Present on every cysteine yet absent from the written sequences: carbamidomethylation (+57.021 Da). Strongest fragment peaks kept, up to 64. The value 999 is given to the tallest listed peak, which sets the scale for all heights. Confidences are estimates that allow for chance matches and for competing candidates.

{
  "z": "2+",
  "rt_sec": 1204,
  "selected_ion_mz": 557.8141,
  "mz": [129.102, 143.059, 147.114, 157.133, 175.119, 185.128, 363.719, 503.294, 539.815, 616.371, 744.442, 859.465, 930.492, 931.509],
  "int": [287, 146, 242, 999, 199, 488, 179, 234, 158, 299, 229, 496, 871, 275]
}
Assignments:
  157.133 a2
  175.119 y1
  185.128 b2
  363.719 y6-H2O++
  503.294 y4
  616.371 y5
  744.442 y6
  859.465 y7
  930.492 y8
Plausible peptides:
  AIADQLEAKR	confident
Mods: none; Formula: C47H83N15O16; Calculated mass: 1113.6142 Da; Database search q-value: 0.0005; Residues whose order the peaks leave open: A1-I2, E7-K9

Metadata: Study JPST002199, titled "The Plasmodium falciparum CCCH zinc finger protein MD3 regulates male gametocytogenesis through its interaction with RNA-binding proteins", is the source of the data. Sample details: organism: Plasmodium falciparum. Digestion: trypsin. Fragmented using HCD.